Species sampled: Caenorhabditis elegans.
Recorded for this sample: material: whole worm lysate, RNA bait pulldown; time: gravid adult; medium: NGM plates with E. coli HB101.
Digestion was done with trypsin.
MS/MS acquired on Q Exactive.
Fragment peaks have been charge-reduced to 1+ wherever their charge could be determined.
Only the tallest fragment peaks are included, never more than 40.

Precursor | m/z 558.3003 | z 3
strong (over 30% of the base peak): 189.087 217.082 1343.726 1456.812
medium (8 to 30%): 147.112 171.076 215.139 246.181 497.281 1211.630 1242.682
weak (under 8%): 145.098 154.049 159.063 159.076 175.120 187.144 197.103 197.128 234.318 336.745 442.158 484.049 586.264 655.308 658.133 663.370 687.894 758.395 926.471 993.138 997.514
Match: SEITASGLRPTGQEVK
Conf.: 90%
Other contenders: none in contention
Molecular formula: C70H121N21O26 | Theoretical neutral mass: 1671.8792 Da | Mass error: -0.1 ppm | Bond coverage: 5 of 15 | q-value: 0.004 | Taxon: Caenorhabditis elegans | Observed mass: 1671.879 Da | Peptide ends: one end was not made by the enzyme
Peak labels:
y1: 147.112
AS internal: 159.076
IT-CO internal: 187.144
a2: 189.087
IT-H2O internal: 197.128
IT internal: 215.139
b2: 217.082
y2: 246.181
y12: 1242.682
y13: 1343.726
y14: 1456.812